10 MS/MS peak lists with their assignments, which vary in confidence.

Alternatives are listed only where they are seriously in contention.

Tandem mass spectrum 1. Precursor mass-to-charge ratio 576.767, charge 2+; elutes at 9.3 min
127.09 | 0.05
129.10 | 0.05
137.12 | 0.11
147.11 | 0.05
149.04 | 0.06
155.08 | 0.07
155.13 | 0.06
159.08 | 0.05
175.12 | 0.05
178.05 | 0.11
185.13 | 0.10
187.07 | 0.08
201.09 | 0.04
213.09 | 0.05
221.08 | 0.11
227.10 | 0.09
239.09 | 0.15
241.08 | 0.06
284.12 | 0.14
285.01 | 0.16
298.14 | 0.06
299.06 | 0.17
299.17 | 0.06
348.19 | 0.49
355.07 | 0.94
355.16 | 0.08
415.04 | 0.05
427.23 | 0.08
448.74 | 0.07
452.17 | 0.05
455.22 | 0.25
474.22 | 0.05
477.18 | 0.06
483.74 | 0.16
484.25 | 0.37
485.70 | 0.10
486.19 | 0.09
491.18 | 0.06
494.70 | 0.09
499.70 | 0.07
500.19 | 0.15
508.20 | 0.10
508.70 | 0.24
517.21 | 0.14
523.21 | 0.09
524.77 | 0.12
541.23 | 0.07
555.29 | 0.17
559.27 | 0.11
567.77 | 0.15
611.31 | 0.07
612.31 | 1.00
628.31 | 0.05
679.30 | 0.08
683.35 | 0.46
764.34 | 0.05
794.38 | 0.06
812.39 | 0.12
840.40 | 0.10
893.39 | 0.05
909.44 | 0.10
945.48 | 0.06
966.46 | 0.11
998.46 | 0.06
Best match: GEGPEAGAGGAGGR[Label:13C(6)15N(4)], confident
Fragment matches: 127.09 internal GP-28; 155.08 internal GP; 159.08 a2; 185.13 y1; 187.07 b2; 201.09 internal EA; 227.10 internal PE; 284.12 internal EGP; 298.14 internal PEA; 299.17 y3; 355.16 internal GPEA; 427.23 y5; 452.17 b5-18; 455.22 y11(2+); 483.74 y12(2+); 484.25 y6; 523.21 b6-18; 541.23 b6; 555.29 y7; 567.77 precursor-18(2+); 612.31 y8; 683.35 y9; 794.38 y10-18; 812.39 y10; 909.44 y11; 966.46 y12

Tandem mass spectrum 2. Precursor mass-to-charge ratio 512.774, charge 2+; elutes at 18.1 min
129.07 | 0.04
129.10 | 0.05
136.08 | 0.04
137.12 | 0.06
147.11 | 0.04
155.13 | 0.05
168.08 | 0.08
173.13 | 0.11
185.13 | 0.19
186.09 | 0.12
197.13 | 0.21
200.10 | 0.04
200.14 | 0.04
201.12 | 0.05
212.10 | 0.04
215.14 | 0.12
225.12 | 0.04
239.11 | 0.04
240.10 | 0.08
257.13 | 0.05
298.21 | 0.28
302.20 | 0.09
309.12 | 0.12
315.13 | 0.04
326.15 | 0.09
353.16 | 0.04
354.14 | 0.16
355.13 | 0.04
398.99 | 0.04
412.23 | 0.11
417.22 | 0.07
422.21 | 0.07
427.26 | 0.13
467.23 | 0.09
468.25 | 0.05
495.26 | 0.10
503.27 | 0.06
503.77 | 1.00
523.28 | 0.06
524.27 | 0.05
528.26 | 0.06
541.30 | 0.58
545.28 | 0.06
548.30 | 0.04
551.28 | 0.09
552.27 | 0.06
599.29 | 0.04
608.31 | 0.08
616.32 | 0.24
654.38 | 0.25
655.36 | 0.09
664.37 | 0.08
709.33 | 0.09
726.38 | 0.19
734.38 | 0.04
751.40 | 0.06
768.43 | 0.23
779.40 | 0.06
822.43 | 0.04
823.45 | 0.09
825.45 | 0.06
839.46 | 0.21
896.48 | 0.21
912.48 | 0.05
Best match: QGANINEIR[Label:13C(6)15N(4)], confident
Fragment matches: 129.07 internal GA; 168.08 b2-18; 185.13 y1; 186.09 b2; 239.11 b3-18; 240.10 b3-17; 257.13 b3; 298.21 y2; 353.16 b4-18; 354.14 b4-17; 427.26 y3; 467.23 b5-17; 503.77 precursor-18(2+); 523.28 y4-18; 524.27 y4-17; 541.30 y4; 654.38 y5; 709.33 b7-18; 751.40 y6-17; 768.43 y6; 822.43 y7-17; 839.46 y7; 896.48 y8

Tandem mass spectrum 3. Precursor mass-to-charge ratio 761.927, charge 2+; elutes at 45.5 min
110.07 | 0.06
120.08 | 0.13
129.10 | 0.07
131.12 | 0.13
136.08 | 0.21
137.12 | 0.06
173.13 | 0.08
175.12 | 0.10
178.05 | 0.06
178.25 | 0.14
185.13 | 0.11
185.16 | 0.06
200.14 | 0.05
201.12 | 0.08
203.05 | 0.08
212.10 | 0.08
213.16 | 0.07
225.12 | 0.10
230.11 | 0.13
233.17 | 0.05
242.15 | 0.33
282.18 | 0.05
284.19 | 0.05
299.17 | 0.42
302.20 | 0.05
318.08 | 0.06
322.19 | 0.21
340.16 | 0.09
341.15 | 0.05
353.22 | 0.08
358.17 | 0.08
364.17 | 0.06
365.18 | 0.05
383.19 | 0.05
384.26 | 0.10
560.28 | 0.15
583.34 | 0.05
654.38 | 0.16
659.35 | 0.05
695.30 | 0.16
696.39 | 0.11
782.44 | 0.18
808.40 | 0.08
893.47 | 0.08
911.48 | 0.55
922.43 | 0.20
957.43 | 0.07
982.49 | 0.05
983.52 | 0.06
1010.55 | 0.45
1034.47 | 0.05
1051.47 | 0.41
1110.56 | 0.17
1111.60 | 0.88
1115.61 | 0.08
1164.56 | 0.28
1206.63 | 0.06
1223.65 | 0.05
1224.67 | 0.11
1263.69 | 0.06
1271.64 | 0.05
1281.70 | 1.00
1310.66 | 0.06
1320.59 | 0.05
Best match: IQGLTVEQAEAVVR[Label:13C(6)15N(4)], confident
Fragment matches: 173.13 internal TV-28; 185.13 y1; 201.12 internal TV; 225.12 b2-17; 242.15 b2; 284.19 y2; 299.17 b3; 583.34 y5; 654.38 y6; 696.39 y13-18(2+); 782.44 y7; 893.47 y8-18; 911.48 y8; 1010.55 y9; 1111.60 y10; 1224.67 y11; 1263.69 y12-18; 1281.70 y12

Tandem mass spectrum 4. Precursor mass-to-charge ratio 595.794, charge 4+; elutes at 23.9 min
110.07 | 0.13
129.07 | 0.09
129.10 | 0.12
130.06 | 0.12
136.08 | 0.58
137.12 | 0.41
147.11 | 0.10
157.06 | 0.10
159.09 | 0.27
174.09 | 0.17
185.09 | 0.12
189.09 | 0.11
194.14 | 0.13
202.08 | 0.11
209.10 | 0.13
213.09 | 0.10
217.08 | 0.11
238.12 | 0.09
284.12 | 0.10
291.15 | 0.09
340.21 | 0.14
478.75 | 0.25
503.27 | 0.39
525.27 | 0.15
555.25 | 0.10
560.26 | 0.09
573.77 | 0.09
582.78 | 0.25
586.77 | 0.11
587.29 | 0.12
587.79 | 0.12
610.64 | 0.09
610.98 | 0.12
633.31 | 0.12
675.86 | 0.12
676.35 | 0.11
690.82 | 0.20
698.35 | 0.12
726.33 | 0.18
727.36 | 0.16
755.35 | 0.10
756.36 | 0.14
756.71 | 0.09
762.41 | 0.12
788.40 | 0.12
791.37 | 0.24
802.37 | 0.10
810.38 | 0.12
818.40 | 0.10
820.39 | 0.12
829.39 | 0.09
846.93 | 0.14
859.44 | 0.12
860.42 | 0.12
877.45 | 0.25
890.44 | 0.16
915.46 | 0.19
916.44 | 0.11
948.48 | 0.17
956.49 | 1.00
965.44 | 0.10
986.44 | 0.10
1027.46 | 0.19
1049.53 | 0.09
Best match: NSSYVHGGLDSNGK[Label:13C(6)15N(2)]PADAVYGQK[Label:13C(6)15N(2)], fairly confident
Fragment matches: 110.07 imm H; 136.08 imm Y; 137.12 y1-18; 174.09 a2; 202.08 b2; 284.12 internal PAD; 340.21 y3; 478.75 y9(2+); 503.27 y4; 610.64 y18(3+); 610.98 y18(3+) M+1; 675.86 y13(2+); 788.40 y7; 846.93 y17(2+); 859.44 y8; 915.46 y18(2+); 956.49 y9

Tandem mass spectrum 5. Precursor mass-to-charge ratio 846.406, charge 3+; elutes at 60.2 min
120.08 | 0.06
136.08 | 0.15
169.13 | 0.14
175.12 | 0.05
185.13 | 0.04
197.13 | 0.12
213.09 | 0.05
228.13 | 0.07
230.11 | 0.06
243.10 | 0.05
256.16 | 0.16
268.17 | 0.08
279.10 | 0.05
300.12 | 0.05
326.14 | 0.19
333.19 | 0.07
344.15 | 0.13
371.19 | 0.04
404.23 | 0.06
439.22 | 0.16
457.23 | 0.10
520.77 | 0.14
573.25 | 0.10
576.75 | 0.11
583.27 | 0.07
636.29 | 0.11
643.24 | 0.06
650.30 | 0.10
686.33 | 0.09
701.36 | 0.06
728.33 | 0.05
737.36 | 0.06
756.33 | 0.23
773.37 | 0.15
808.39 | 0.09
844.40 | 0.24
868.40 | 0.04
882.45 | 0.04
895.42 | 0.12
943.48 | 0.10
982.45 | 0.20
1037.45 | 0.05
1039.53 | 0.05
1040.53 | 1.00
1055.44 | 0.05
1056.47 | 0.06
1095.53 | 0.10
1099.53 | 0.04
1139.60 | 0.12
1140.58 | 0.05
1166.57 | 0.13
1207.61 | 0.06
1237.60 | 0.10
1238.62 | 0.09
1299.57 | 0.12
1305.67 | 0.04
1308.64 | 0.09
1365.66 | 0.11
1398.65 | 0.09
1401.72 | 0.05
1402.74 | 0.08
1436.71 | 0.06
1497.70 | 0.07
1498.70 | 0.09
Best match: FNDEHIPDSPFVVPVASLSDDAR[Label:13C(6)15N(4)], fairly confident
Fragment matches: 120.08 imm F; 169.13 internal VP-28; 185.13 y1; 197.13 internal VP; 213.09 internal PD; 256.16 y2; 268.17 internal PVA; 300.12 internal PDS; 371.19 y3; 520.77 y10(2+); 573.25 y5; 576.75 b10(2+); 643.24 b5; 650.30 b11(2+); 686.33 y6; 728.33 a6; 756.33 b6; 773.37 y7; 844.40 y8; 882.45 y17-18(2+); 943.48 y9; 1040.53 y10; 1055.44 b9; 1139.60 y11; 1299.57 b11; 1398.65 b12; 1497.70 b13; 1498.70 b13 M+1

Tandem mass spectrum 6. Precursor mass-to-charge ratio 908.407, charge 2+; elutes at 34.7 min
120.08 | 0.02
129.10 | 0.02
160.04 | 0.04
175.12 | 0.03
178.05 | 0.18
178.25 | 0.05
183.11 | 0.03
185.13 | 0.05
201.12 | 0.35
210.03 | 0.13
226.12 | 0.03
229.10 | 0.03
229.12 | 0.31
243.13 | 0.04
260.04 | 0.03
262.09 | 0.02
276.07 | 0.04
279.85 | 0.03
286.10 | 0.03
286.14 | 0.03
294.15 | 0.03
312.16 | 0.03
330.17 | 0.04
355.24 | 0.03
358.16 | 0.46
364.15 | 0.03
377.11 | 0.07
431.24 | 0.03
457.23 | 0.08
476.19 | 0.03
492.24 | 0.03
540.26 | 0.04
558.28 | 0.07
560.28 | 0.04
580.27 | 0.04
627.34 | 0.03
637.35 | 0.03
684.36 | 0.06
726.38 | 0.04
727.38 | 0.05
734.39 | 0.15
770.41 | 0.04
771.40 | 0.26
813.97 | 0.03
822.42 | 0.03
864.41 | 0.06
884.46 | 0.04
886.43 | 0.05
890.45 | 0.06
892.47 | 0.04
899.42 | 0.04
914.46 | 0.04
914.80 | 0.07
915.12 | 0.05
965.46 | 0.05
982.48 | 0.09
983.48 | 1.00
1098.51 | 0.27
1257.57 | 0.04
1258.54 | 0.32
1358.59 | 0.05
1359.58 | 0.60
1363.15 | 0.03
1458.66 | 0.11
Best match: DLEVTC[Carbamidomethyl]DPDSGGSQGLR[Label:13C(6)15N(4)], confident
Fragment matches: 185.13 y1; 201.12 a2; 229.12 b2; 243.13 internal LE; 262.09 internal TC[Carbamidomethyl]; 276.07 internal C[Carbamidomethyl]D; 330.17 a3; 355.24 y3; 358.16 b3; 377.11 internal TC[Carbamidomethyl]D; 457.23 b4; 476.19 internal VTC[Carbamidomethyl]D; 492.24 y10(2+); 540.26 b5-18; 558.28 b5; 627.34 y6; 684.36 y7; 771.40 y8; 886.43 y9; 965.46 y10-18; 983.48 y10; 1098.51 y11; 1258.54 y12; 1359.58 y13; 1458.66 y14

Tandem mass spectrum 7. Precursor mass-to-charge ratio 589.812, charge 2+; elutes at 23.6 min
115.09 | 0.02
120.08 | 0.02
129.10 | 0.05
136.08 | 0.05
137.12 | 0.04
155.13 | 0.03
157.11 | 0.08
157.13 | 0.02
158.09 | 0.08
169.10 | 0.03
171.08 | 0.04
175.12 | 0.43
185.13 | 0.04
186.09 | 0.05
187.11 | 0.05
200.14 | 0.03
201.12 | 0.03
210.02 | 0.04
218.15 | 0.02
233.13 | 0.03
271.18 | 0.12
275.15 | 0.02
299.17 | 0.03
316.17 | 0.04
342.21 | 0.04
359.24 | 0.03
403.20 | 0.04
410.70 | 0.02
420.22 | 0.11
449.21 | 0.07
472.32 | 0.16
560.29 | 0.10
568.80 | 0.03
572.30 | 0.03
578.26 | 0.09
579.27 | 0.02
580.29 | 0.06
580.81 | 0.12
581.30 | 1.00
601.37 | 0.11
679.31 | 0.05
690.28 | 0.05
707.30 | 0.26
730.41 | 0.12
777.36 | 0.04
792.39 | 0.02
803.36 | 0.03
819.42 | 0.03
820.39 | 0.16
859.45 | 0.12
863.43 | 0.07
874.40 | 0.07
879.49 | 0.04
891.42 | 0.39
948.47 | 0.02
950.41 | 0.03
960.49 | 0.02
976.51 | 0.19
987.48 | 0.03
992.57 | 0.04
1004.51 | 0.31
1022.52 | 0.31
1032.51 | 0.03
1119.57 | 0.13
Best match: unassigned

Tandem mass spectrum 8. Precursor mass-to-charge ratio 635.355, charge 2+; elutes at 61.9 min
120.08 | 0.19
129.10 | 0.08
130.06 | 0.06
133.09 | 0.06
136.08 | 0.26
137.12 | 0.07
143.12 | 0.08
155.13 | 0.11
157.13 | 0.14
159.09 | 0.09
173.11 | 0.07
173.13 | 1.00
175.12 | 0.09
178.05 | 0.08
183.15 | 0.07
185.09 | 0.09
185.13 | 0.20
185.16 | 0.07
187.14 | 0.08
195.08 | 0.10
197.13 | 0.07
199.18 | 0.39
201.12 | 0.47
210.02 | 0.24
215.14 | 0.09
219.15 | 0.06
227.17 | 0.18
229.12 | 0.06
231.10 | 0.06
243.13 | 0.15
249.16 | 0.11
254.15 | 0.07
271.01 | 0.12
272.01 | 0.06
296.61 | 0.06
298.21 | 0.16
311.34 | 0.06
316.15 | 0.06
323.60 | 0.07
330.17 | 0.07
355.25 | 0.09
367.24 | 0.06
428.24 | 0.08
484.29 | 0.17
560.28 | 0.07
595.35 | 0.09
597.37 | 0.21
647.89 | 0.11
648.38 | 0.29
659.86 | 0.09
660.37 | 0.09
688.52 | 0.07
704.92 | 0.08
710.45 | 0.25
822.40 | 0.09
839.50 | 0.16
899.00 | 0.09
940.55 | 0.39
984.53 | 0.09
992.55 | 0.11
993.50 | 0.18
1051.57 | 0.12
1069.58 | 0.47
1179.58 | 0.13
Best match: SLETEILESLK[Label:13C(6)15N(2)], confident
Fragment matches: 137.12 y1-18; 155.13 y1; 173.13 a2; 201.12 b2; 330.17 b3; 355.25 y3; 484.29 y4; 597.37 y5; 710.45 y6; 839.50 y7; 940.55 y8; 1051.57 y9-18; 1069.58 y9

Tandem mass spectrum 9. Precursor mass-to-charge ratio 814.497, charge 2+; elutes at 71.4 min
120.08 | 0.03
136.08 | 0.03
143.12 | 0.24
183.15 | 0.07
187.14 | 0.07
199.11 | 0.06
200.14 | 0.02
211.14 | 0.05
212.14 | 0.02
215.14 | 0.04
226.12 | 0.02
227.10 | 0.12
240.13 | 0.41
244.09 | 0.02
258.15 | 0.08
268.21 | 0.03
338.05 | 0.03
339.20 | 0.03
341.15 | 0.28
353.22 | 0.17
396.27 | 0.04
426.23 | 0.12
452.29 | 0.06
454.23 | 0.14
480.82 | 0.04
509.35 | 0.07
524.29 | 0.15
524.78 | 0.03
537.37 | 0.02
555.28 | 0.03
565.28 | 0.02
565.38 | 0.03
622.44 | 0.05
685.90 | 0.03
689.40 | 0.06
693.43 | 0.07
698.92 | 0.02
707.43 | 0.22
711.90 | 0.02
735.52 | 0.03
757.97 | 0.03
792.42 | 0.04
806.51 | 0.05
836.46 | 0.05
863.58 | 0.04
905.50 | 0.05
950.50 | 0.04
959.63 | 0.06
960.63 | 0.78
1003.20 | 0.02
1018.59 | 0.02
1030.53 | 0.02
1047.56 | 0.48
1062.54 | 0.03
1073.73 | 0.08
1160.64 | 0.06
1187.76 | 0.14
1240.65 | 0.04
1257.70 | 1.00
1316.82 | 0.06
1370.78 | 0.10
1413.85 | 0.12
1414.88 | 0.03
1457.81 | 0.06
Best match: ITPENLPQILLQLK[Label:13C(6)15N(2)], confident
Fragment matches: 187.14 a2; 215.14 b2; 268.21 y2; 339.20 internal LPQ; 341.15 internal PEN; 396.27 y3; 452.29 internal LPQI; 454.23 internal PENL; 480.82 y8(2+); 509.35 y4; 555.28 b5; 565.38 internal PQILL; 622.44 y5; 693.43 internal PQILLQ; 698.92 y12-17(2+); 707.43 y12(2+); 735.52 y6; 757.97 y13(2+); 863.58 y7; 960.63 y8; 1073.73 y9; 1187.76 y10; 1316.82 y11; 1413.85 y12

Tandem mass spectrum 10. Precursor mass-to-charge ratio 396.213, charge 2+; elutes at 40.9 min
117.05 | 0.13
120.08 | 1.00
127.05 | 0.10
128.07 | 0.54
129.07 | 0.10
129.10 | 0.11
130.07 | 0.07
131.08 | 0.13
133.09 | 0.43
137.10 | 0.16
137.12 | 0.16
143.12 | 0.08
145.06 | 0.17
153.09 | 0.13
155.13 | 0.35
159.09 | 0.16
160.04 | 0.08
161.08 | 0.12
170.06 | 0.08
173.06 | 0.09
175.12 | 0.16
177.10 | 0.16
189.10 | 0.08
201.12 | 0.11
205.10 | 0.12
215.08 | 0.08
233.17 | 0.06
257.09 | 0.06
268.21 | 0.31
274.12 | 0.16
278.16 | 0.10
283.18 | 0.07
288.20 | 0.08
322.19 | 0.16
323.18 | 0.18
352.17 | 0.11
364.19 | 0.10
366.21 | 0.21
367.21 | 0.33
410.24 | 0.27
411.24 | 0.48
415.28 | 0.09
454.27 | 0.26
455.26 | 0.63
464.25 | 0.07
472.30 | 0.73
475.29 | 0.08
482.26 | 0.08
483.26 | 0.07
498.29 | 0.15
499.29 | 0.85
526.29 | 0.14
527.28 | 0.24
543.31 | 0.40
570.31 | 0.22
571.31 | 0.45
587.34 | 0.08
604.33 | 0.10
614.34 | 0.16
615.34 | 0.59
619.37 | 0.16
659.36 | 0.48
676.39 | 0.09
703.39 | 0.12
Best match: DGFGFIK[Label:13C(6)15N(2)], confident
Fragment matches: 120.08 imm F; 137.12 y1-18; 145.06 a2; 155.13 y1; 173.06 b2; 268.21 y2; 352.17 internal FGF; 415.28 y3; 472.30 y4; 619.37 y5; 659.36 y6-17; 676.39 y6

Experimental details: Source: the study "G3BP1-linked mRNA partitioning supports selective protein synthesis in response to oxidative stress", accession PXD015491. The sample was sourced from Homo sapiens. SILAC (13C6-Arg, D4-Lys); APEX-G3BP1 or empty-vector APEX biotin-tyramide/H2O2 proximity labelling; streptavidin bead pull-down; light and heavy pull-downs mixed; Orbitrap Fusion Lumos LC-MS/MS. The sample: strain: PC-3; material: cells; extract: streptavidin pull-down of APEX-biotinylated proteins; silac mix: light empty-vector APEX control and heavy APEX-G3BP1. Digestion of the proteins employed trypsin. The instrument in this experiment was Orbitrap Fusion Lumos; ions were fragmented by HCD.